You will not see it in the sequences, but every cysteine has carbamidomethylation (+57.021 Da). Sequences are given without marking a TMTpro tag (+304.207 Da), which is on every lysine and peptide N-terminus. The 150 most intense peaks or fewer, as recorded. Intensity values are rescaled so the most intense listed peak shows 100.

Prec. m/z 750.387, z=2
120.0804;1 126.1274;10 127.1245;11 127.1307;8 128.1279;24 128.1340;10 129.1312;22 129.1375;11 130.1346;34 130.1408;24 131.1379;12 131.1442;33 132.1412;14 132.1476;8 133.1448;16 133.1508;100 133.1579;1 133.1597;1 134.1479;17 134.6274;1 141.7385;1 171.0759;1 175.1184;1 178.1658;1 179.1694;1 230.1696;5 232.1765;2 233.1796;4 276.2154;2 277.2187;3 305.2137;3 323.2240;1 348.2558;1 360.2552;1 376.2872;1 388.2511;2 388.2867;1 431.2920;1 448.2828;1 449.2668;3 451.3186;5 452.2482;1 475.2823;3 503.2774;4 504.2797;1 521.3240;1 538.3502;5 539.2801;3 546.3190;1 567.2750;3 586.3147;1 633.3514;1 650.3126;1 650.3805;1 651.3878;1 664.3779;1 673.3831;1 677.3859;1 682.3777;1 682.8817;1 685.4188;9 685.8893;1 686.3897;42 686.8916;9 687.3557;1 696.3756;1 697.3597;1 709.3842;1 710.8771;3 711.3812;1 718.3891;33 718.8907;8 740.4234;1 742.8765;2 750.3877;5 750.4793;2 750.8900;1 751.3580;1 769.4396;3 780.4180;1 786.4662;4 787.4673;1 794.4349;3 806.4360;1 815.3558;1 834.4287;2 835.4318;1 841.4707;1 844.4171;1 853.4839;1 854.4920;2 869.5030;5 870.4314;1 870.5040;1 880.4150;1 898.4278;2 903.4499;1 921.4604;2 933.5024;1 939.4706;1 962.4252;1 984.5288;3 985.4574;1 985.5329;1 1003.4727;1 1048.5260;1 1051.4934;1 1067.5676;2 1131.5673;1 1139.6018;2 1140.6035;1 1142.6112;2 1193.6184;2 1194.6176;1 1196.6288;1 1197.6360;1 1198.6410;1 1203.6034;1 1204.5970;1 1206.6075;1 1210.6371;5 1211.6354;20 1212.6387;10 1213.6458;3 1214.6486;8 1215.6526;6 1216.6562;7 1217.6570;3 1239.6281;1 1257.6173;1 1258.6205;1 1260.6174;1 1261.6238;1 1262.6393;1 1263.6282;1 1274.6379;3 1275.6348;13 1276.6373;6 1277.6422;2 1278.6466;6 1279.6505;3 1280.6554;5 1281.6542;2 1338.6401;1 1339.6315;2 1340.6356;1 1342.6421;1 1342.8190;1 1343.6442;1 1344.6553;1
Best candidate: M[+15.9949]DM[+15.9949]TFSK
Reliability: 0.90
Molecular formula: C52[13C]14H108N10[15N]4O20S2
Monoisotopic mass: 1498.7657 Da
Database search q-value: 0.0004
Organism: Homo sapiens
Measured neutral mass: 1498.759 Da
Peak assignments:
- tag reporter, 133.1508
- tag reporter, 130.1346
- tag reporter, 131.1442
- precursor-CH4SO++, 718.3891
- tag reporter, 128.1279
- tag reporter, 130.1408
- tag reporter, 129.1312
- tag reporter, 134.1479
- tag reporter, 133.1448
- tag reporter, 132.1412
- tag reporter, 131.1379
- tag reporter, 127.1245
- tag reporter, 129.1375
- tag reporter, 126.1274
- tag reporter, 128.1340
- y3+, 685.4188
- precursor-CH4SO++ iso1, 718.8907
- tag reporter, 127.1307
- tag reporter, 132.1476
- precursor++, 750.3877
- y5-CH4SO+, 869.5030
- y1+, 451.3186
- y2+, 538.3502
- b2-CH4SO+, 503.2774
- y4+, 786.4662
- intact tag, 305.2137
- a2+, 539.2801
- y4-NH3+, 769.4396
- b2+, 567.2750
- y6-CH4SO+, 984.5288
- b5-CH4SO+, 898.4278
- y5+, 933.5024
- precursor++ iso1, 750.8900
- b1+, 452.2482
- b6-CH4SO+, 985.4574
- b4-CH4SO+, 751.3580
- b3-CH4SO+, 650.3126
- y6+, 1048.5260
- y5-CH4SO+ iso1, 870.5040
- y2-NH3+, 521.3240
- b4+, 815.3558
- imm F, 120.0804
- tag reporter, 133.1579
- y4+ iso1, 787.4673
- b2-CH4SO+ iso1, 504.2797
- y6-CH4SO+ iso1, 985.5329
- b5+, 962.4252

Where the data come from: The sample comes from Homo sapiens. Proteolytic enzyme: trypsin. Instrument: Orbitrap Exploris 480 (fragmentation by HCD).